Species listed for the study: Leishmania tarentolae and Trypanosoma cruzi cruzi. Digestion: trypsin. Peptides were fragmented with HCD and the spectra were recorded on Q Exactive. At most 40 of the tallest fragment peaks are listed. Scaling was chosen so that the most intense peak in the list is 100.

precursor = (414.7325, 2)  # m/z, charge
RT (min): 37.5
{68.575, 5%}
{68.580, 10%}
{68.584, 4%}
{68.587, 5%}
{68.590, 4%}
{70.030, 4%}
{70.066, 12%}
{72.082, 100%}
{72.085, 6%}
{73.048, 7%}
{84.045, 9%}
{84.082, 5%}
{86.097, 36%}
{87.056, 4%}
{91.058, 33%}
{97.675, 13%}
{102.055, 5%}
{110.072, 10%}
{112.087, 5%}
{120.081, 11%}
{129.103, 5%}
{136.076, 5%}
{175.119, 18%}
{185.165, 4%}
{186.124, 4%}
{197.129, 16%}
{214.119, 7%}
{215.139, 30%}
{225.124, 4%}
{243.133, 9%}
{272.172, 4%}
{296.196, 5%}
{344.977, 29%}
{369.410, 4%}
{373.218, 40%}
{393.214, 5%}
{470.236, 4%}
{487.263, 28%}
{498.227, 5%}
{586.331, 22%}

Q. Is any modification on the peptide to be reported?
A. The answer is no.

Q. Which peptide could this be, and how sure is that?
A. ELVNTPR
Estimated probability: 99%

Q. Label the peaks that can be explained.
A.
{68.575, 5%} [unknown]
{68.580, 10%} [unknown]
{68.584, 4%} [unknown]
{68.587, 5%} [unknown]
{68.590, 4%} [unknown]
{70.030, 4%} [unknown]
{70.066, 12%} [imm P]
{72.082, 100%} [imm V]
{72.085, 6%} [unknown]
{73.048, 7%} [unknown]
{84.045, 9%} [imm E-H2O]
{84.082, 5%} [unknown]
{86.097, 36%} [imm L/I]
{87.056, 4%} [imm N]
{91.058, 33%} [unknown]
{97.675, 13%} [unknown]
{102.055, 5%} [a1]
{110.072, 10%} [unknown]
{112.087, 5%} [imm R-NH3]
{120.081, 11%} [unknown]
{129.103, 5%} [unknown]
{136.076, 5%} [unknown]
{175.119, 18%} [y1]
{185.165, 4%} [unknown]
{186.124, 4%} [internal VN-CO]
{197.129, 16%} [unknown]
{214.119, 7%} [internal VN]
{215.139, 30%} [a2]
{225.124, 4%} [b2-H2O]
{243.133, 9%} [b2]
{272.172, 4%} [y2]
{296.196, 5%} [unknown]
{344.977, 29%} [unknown]
{369.410, 4%} [unknown]
{373.218, 40%} [y3]
{393.214, 5%} [unknown]
{470.236, 4%} [y4-NH3]
{487.263, 28%} [y4]
{498.227, 5%} [unknown]
{586.331, 22%} [y5]

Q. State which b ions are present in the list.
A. b2.

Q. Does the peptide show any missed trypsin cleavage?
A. No site was missed.

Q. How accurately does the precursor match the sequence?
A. theoretical_mz=414.7323; error=+0.4 ppm.

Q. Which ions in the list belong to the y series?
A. y1, y2, y3, y4 and y5.